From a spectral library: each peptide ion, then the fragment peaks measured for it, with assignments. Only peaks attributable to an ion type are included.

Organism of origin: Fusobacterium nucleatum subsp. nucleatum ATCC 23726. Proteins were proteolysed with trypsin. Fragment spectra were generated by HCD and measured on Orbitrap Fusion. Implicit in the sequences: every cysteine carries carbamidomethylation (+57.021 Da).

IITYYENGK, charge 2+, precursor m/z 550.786
129.102 37 y1-18
130.086 12 y1-17
136.076 39 imm(Y)
147.113 19 y1
187.144 75 int IT-28
199.181 100 a2
204.135 15 y2
215.139 25 int IT
227.176 21 b2
237.124 24 int TY-28
265.119 24 int TY
293.114 16 int YE
301.152 16 y3-17
318.178 39 y3
429.210 13 y4-18
430.194 10 y4-17
447.221 21 y4
593.258 8 y5-17
610.285 37 y5
773.350 15 y6
874.397 39 y7
Assignment confidence: very high

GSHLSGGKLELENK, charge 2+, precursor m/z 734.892
129.102 25 y1-18
147.113 13 y1
215.139 15 int LE-28
223.156 11 int HL-28
243.134 8 int LE
244.130 9 y2-17
251.151 13 int HL
261.156 28 y2
264.110 32 b3-18
282.120 100 b3
367.210 17 a4
372.189 10 y3-18
395.205 21 b4
482.237 10 b5
503.283 15 y4
632.327 11 y5
745.411 9 y6
987.550 13 y9
1074.581 41 y10
1187.665 16 y11
Assignment confidence: very high

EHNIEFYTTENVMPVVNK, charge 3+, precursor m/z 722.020
169.134 14 int PV-28
185.092 11 int TT-18
197.129 29 int PV
203.103 11 int TT
228.135 11 int NI
231.098 13 int TE
244.093 10 int EN
244.130 10 y2-17
249.099 18 b2-18
261.157 46 y2
267.110 30 b2
296.198 18 int PVV
328.169 17 int VMP
343.162 14 int ENV
357.178 9 int NIE
360.225 42 y3
363.142 20 b3-18
381.153 32 b3
410.241 12 int PVVN
476.226 14 b4-18
494.237 20 b4
556.347 100 y5
605.270 23 b5-18
623.280 37 b5
687.388 52 y6
752.339 16 b6-18
770.349 53 b6
786.456 11 y7
900.499 15 y8
933.412 20 b7
1016.448 10 b8-18
Assignment confidence: very high

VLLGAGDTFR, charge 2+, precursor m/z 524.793
120.081 4 imm(F)
143.118 3 int LG-28
158.093 4 y1-17
171.113 7 int LG
175.119 20 y1
185.165 85 a2
199.181 8 int LL-28
213.160 48 b2
227.176 3 int LL
284.198 3 int LLG
305.162 5 y2-17
322.188 4 y2
406.209 3 y3-17
423.236 38 y3
538.263 4 y4
595.285 20 y5
666.322 18 y6
706.317 5 y7-17
723.343 100 y7
819.403 4 y8-17
836.427 82 y8
949.512 8 y9
Assignment confidence: very high